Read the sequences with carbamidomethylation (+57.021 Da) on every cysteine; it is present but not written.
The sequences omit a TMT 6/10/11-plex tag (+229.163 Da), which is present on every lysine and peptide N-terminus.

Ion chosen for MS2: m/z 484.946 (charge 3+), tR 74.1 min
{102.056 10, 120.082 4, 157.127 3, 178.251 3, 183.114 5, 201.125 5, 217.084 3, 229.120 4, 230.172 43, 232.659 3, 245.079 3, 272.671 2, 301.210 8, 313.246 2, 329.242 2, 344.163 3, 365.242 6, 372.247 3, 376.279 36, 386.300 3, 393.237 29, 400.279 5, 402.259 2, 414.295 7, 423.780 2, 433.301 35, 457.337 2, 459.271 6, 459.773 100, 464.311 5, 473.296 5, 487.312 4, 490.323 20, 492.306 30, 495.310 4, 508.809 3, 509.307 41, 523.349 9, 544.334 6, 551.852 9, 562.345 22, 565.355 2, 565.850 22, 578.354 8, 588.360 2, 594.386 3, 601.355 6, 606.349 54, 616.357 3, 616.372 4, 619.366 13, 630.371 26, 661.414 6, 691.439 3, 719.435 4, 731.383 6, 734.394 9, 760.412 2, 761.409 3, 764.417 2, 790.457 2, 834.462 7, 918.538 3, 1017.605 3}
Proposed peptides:
#1 GISEDQAFK	90%
Chemical formula: C59[13C]8H107N13[15N]2O20 | Matched intensity: 18% | Species: Desulfitobacterium hafniense | Residues whose order the peaks leave open: G1-I2
Peak annotations:
{102.056 10 (Imm-E), 120.082 4 (Imm-F), 157.127 3 (?), 178.251 3 (?), 183.114 5 (?), 201.125 5 (?), 217.084 3 (?), 229.120 4 (?), 230.172 43 (tag ion), 232.659 3 (?), 245.079 3 (?), 272.671 2 (?), 301.210 8 (?), 313.246 2 (?), 329.242 2 (?), 344.163 3 (?), 365.242 6 (?), 372.247 3 (?), 376.279 36 (y1), 386.300 3 (?), 393.237 29 (?), 400.279 5 (b2), 402.259 2 (?), 414.295 7 (?), 423.780 2 (?), 433.301 35 (?), 457.337 2 (?), 459.271 6 (?), 459.773 100 (?), 464.311 5 (?), 473.296 5 (?), 487.312 4 (b3), 490.323 20 (?), 492.306 30 (?), 495.310 4 (?), 508.809 3 (?), 509.307 41 (?), 523.349 9 (y2), 544.334 6 (?), 551.852 9 (?), 562.345 22 (?), 565.355 2 (?), 565.850 22 (?), 578.354 8 (?), 588.360 2 (a4), 594.386 3 (y3), 601.355 6 (?), 606.349 54 (?), 616.357 3 (b4), 616.372 4 (?), 619.366 13 (?), 630.371 26 (?), 661.414 6 (?), 691.439 3 (?), 719.435 4 (?), 731.383 6 (b5), 734.394 9 (?), 760.412 2 (?), 761.409 3 (?), 764.417 2 (?), 790.457 2 (?), 834.462 7 (?), 918.538 3 (?), 1017.605 3 (?)}

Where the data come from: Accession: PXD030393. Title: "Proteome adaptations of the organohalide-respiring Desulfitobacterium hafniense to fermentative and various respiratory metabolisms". The sample comes from Desulfitobacterium hafniense DCB-2. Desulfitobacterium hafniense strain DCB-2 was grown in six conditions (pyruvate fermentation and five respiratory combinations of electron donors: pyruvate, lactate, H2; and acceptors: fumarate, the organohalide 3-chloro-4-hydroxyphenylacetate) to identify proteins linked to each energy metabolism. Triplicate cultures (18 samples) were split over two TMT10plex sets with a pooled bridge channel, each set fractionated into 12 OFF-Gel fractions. Sample conditions: strain: DCB-2; material: cells; extract: OFF-Gel peptide fraction; fraction: 02. Proteins were digested with trypsin. The fragmentation method was HCD, and the measurements were made on Orbitrap Fusion Lumos.